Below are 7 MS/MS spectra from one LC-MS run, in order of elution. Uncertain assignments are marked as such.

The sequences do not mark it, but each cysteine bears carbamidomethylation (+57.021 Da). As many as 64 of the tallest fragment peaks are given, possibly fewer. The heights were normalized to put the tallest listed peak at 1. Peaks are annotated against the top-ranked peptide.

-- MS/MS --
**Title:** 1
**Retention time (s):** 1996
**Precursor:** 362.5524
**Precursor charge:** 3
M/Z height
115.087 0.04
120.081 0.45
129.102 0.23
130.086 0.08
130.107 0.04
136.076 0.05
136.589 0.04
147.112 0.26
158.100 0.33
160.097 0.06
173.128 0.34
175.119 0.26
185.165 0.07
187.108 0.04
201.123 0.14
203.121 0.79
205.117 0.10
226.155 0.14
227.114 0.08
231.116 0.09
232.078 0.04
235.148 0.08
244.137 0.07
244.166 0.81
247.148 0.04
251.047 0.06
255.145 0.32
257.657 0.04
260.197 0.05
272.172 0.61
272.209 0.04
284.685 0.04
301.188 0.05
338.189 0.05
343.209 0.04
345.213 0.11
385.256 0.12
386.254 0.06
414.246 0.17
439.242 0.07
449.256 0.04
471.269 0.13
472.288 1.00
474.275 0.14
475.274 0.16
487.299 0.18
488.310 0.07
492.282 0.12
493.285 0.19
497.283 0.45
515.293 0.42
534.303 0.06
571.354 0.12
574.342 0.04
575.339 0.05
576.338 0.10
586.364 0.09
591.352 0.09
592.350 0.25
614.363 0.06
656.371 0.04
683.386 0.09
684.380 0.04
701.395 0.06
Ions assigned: y1 +R at 175.119, y2 +P at 272.172, y2^2 at 136.589, y3 +L at 385.256, y4 +S at 472.288, y5 +V at 571.354, b2 +SR at 244.137, b3 +V at 343.209, b4 +A at 414.246, b5 +T at 515.293, b6 +V at 614.363, b7 +S at 701.395, y2-17 at 255.145, b2-17 at 227.114, b5-18 at 497.283, b7-18 at 683.386, a4 at 386.254, a5 at 487.299, a6 at 586.364
Proposed peptide: SRVATVSLPR
P(correct): 0.99
Modifications: none
Intensity explained: 41%
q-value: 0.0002
Specificity: one end was not made by the enzyme
Order not shown by the fragments: S1-R2

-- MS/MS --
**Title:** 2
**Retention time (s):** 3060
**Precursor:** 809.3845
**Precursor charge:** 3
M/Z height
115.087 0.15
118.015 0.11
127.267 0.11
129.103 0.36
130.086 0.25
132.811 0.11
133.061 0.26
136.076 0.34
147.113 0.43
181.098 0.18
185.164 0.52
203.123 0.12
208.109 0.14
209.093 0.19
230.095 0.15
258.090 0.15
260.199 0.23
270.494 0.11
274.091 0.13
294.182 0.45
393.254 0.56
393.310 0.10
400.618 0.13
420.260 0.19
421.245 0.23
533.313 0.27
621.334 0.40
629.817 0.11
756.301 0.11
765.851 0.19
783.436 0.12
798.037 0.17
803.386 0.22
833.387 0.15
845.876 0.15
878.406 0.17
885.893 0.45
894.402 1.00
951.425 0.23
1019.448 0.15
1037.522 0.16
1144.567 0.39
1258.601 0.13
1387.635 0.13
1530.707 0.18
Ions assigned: y1 +K at 147.113, y2 +I at 260.199, y4 +CL at 533.313, y10 at 1144.567, y11 +N at 1258.601, y11^2 at 629.817, y14 +GTN at 1530.707, y14^2 at 765.851, y15^2 +C at 845.876, y16^2 +P at 894.402, y17^2 +N at 951.425, y1-18 at 129.103, y1-17 at 130.086, y16-17^2 at 885.893, b2-18 at 208.109, b2-17 at 209.093, b4-18 at 420.260, b4-17 at 421.245, b6-18 at 621.334, b8-18 at 878.406, prec-18^3 at 803.386, internal PC-28 at 230.095, internal PC at 258.090
Proposed peptide: QPIVSNPCGTNNGGCSHLCLIK
P(correct): 0.90
Modifications: only the fixed ones
Intensity explained: 59%
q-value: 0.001
Order not shown by the fragments: Q1-S5, G9-N11, G13-L18, C19-L20

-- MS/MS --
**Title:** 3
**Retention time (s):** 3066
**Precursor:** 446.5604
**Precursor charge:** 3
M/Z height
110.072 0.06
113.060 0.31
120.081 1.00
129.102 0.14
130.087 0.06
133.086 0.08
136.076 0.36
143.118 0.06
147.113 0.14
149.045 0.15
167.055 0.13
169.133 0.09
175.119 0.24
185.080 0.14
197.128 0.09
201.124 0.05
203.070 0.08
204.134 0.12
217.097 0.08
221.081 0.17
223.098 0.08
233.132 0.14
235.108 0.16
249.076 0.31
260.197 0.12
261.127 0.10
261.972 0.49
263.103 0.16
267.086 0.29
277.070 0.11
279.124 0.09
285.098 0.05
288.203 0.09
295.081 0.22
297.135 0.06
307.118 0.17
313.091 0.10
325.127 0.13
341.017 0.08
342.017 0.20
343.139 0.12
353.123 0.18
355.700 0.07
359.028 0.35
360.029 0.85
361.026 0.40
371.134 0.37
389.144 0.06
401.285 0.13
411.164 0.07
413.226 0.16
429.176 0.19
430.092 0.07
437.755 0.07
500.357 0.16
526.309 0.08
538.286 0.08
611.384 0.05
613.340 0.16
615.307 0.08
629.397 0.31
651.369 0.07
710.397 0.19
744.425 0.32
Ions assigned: y1 +R at 175.119, y3 +TH at 413.226, y4 +I at 526.309, y5 +S at 613.340, y6 +P at 710.397, y6^2 at 355.700, b2 +M[+15.9949]L at 261.127, b2-64 at 197.128, a2 at 233.132, imm. H at 110.072, imm. F at 120.081, imm. Y at 136.076
Proposed peptide: M[+15.9949]LGFYPSITHR
P(correct): 0.85
Modifications: oxidation on M1
Intensity explained: 24%
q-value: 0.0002
Specificity: one end was not made by the enzyme
Order not shown by the fragments: M1-L2, G3-Y5, T9-H10

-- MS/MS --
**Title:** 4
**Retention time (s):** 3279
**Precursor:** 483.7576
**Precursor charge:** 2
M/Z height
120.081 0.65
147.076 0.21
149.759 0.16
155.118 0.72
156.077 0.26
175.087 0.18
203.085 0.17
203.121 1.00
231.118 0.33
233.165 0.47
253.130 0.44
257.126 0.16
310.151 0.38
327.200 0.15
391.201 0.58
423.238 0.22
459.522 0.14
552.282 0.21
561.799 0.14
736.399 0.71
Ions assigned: y1 +H at 156.077, y2 +P at 253.130, y3 +G at 310.151, y4 +L at 423.238, y5 +E at 552.282, y7 +AL at 736.399, b2 +VM at 231.118, a2 at 203.121, internal MA at 203.085
Proposed peptide: VMALELGPH
P(correct): 0.99
Modifications: none
Intensity explained: 51%
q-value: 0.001
Specificity: one end was not made by the enzyme
Order not shown by the fragments: V1-M2, A3-L4

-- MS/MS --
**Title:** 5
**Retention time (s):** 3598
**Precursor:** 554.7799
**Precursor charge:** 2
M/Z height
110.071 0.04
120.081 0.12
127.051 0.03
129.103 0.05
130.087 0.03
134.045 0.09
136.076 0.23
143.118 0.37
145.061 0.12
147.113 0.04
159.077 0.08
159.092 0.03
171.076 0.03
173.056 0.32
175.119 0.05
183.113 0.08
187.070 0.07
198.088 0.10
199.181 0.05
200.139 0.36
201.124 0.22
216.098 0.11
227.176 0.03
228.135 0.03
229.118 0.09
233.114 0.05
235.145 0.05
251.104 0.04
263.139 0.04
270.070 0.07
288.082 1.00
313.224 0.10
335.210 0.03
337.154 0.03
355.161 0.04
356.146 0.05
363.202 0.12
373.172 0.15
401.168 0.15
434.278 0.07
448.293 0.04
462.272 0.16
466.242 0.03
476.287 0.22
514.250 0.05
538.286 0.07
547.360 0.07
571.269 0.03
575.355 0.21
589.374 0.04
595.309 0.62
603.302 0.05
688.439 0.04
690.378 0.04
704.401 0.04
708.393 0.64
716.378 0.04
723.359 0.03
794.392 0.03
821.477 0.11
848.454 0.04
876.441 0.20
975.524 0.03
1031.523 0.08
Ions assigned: y1 +D at 134.045, y2 +V at 233.114, y4 +K[+14.0157]Y at 538.286, y5 +G at 595.309, y6 +L at 708.393, y7 +I at 821.477, b2 +DG at 173.056, b3 +D at 288.082, b4 +I at 401.168, b5 +L at 514.250, b6 +G at 571.269, b8 +K[+14.0157]Y at 876.441, b9 +V at 975.524, y6-18 at 690.378, b3-18 at 270.070, a2 at 145.061, a4 at 373.172, a8 at 848.454, internal IL-28 at 199.181, internal GK[+14.0157] at 200.139, internal DI-28 at 201.124, internal IL at 227.176, internal DI at 229.118, internal YV-28 at 235.145, internal YV at 263.139, internal LGK[+14.0157] at 313.224, internal GK[+14.0157]Y at 363.202, internal GK[+14.0157]YV at 462.272, internal LGK[+14.0157]Y at 476.287, imm. Y at 136.076
Proposed peptide: DGDILGK[+14.0157]YVD
P(correct): 0.90
Modifications: methylation on K7
Intensity explained: 71%
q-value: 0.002
Order not shown by the fragments: D1-G2, K7-Y8

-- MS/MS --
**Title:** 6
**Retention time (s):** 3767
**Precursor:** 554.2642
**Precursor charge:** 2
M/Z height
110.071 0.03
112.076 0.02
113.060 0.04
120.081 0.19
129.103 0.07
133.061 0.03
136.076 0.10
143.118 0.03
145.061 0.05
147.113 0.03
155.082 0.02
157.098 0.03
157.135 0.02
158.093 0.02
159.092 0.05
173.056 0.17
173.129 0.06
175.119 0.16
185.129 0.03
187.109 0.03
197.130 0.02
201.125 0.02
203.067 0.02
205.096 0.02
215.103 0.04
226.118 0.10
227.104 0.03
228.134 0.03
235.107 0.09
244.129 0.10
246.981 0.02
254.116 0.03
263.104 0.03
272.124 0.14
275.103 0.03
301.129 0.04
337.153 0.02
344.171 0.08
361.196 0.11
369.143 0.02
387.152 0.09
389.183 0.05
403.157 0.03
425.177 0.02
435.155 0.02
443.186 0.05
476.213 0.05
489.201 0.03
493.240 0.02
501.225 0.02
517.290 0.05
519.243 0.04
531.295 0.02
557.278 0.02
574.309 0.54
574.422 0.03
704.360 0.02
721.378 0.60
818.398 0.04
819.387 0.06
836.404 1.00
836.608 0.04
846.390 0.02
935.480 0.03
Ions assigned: y1 +R at 175.119, y2 +W at 361.196, y3 +K[+27.9949] at 517.290, y4 +G at 574.309, y5 +F at 721.378, y6 +D at 836.404, y7 +V at 935.480, b2 +DG at 173.056, b3 +V at 272.124, b4 +D at 387.152, y1-17 at 158.093, y2-17 at 344.171, y4-17 at 557.278, y6-18 at 818.398, y6-17 at 819.387, b3-18 at 254.116, b4-18 at 369.143, a2 at 145.061, a3 at 244.129, internal GV-28 at 129.103, internal GV at 157.098, internal VD-28 at 187.109, internal FG at 205.096, internal VD at 215.103, internal DF-28 at 235.107, internal DF at 263.104, internal DFGK[+27.9949] at 476.213, imm. F at 120.081, imm. W at 159.092
Proposed peptide: DGVDFGK[+27.9949]WR
P(correct): 0.90
Modifications: formylation on K7
Intensity explained: 77%
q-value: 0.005
Order not shown by the fragments: D1-G2

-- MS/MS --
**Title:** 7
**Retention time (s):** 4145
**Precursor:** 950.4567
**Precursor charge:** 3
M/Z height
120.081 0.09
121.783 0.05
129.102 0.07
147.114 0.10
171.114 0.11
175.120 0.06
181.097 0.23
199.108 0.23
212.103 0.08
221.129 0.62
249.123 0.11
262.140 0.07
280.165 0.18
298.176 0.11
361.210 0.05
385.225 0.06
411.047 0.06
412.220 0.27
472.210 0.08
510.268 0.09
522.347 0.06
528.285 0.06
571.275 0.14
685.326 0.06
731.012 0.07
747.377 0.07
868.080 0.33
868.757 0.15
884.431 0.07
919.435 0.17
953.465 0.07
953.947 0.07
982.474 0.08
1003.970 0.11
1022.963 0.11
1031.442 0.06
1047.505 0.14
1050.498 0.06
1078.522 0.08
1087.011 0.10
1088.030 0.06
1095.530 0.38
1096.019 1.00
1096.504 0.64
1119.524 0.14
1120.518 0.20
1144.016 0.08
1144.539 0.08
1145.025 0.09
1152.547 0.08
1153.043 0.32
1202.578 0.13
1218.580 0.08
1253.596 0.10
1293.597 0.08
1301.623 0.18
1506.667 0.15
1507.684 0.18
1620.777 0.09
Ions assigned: y1 +K at 147.114, y2 +D at 262.140, y3 +V at 361.210, y6 +K[+14.0157]ED at 747.377, y8 +GD at 919.435, y10 +AE at 1119.524, y11 +V at 1218.580, y13 +CQ at 1506.667, y20^2 at 1095.530, y21^2 +N at 1152.547, b2 +TF at 249.123, y1-18 at 129.102, y9-17 at 1031.442, y20-17^2 at 1087.011, y21-17^2 at 1144.016, b5-18 at 528.285, a2 at 221.129, internal PTV-18 at 280.165, internal PTV at 298.176, internal PTVN at 412.220, internal PSTGEV at 571.275, imm. F at 120.081
Proposed peptide: TFPTVNPSTGEVICQVAEGDK[+14.0157]EDVDK
P(correct): 0.20
Next best: TFPTVNPSTGEVICQVAEGDKE[+14.0157]DVDK, 0.10; TFPTVNPSTGEVICQVAEGDKED[+14.0157]VDK, 0.05

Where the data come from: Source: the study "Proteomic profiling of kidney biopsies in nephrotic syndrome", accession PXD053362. The sample originates from Homo sapiens. Kidney biopsies from children and adults with idiopathic nephrotic syndrome, classified as minimal change disease or focal segmental glomerulosclerosis across three age groups, were laser-microdissected into glomeruli and tubulointerstitium and analysed by label-free proteomics. The aim was to find proteomic patterns related to histological pattern and age. Sample details: material: laser-microdissected kidney biopsy tissue (FFPE); clinical group: idiopathic nephrotic syndrome. Proteins were subjected to digestion with trypsin. Fragmentation was carried out by HCD, with Orbitrap Exploris 480 as the instrument.